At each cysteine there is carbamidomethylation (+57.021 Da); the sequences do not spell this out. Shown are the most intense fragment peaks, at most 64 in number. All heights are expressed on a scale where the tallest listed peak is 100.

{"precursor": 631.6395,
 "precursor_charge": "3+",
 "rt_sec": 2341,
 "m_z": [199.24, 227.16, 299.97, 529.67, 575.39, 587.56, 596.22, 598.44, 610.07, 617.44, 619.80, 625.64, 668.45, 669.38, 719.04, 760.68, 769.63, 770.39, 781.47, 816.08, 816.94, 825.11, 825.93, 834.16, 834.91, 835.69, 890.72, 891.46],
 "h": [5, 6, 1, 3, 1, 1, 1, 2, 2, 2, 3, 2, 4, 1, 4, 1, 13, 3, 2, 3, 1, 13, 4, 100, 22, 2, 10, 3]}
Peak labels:
199.24 → a2+
227.16 → b2+
668.45 → y11++
719.04 → y12++
769.63 → y13++
825.11 → y14-H2O++
834.16 → y14++
890.72 → y15++
Call: IIETTWDYASDHGEKK - very likely
Modifications: none
Mass error: +0.8 ppm
Matched intensity: 72%
Backbone bonds with an ion: 5 of 15
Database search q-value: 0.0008
Species: Homo sapiens
Cleavage: one end was not made by the enzyme
Order not fixed by the main ion series: W6-K16

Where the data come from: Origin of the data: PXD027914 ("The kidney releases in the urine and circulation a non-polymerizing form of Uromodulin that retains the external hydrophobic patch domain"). organism=Homo sapiens. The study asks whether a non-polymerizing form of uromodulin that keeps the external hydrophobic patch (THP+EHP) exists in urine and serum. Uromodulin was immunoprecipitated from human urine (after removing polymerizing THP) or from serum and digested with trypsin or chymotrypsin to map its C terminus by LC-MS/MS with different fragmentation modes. Proteins were digested with trypsin. Fragmented using CID. Fragments were measured at unit resolution, so match them within 0.5 m/z.